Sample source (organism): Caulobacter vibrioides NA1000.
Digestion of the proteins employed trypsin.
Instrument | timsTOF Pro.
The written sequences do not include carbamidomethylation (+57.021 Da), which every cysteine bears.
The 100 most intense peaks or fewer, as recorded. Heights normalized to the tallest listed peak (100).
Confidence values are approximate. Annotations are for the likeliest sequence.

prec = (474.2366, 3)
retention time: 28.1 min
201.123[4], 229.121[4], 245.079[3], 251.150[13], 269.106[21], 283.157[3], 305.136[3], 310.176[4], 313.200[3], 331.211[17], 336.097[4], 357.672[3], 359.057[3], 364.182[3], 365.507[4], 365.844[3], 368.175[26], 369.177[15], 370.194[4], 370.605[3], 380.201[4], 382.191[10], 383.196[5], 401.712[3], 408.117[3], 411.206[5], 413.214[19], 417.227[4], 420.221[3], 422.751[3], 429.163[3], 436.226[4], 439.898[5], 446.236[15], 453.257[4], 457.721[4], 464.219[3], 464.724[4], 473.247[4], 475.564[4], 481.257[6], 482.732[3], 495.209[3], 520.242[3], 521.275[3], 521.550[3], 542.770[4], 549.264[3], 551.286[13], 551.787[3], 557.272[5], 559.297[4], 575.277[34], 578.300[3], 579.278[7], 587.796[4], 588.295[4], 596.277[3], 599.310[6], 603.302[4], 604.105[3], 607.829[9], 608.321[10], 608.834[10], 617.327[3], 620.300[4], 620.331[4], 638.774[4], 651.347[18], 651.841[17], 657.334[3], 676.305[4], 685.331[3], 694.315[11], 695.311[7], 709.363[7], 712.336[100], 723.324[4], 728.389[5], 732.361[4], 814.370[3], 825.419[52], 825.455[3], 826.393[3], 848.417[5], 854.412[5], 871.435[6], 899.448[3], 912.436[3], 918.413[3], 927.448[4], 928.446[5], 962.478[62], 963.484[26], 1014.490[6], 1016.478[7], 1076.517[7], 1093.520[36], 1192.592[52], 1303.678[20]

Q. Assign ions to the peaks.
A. 201.123 a2 | 229.121 b2 | 251.150 internal HL | 269.106 internal MH | 310.176 b3-H2O | 313.200 y3-H2O | 331.211 y3 | 368.175 internal VMH | 382.191 internal MHL | 383.196 internal MHL isotope | 413.214 y7++ | 446.236 y4 | 481.257 internal LVMH | 557.272 y5-H2O | 575.277 y5 | 587.796 y10-H2O++ | 588.295 y10-H2O++ isotope | 709.363 b6 | 712.336 y6 | 825.419 y7 | 962.478 y8 | 963.484 y8 isotope | 1093.520 y9 | 1192.592 y10

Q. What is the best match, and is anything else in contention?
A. DLVMHLHEDGVR [very high]